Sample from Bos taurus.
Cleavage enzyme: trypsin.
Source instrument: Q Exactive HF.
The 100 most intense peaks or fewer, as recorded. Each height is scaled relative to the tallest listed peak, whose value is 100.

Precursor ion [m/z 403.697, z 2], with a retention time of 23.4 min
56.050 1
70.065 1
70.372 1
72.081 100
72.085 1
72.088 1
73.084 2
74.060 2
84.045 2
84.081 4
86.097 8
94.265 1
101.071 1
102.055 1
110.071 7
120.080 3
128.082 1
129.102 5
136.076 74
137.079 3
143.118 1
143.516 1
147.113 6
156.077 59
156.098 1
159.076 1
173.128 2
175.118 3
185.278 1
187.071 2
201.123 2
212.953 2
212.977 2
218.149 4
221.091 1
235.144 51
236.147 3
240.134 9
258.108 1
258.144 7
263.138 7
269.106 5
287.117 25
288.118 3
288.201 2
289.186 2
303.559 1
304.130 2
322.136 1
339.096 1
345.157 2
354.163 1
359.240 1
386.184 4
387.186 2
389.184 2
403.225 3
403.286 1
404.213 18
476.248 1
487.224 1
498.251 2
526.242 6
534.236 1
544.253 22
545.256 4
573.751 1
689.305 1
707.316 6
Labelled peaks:
- 72.081: imm(V)
- 136.076: imm(Y)
- 156.077: y1
- 235.144: a2
- 287.117: y2
- 544.253: y5
- 240.134: internal GTV-18
- 263.138: b2
- 258.144: internal GTV
- 110.071: imm(H)
- 526.242: y5-18
- 707.316: y6
- 269.106: y2-18
- 545.256: y5+i
- 386.184: y3
- 236.147: a2+i
- 137.079: imm(Y)+i
- 288.118: y2+i
- 173.128: internal TV-28
- 387.186: y3+i
- 73.084: imm(V)+i
- 345.157: y6-18^2
- 304.130: internal YGT-18
- 74.060: imm(T)
- 389.184: internal GTVM
- 201.123: internal TV
- 322.136: internal YGT
- 159.076: internal GT
- 689.305: y6-18
- 221.091: internal YG
- 354.163: y6^2
ID: VYGTVMH [very strong]
Formula: C36H55N9O10S | Cleavages seen: 5 of 6 | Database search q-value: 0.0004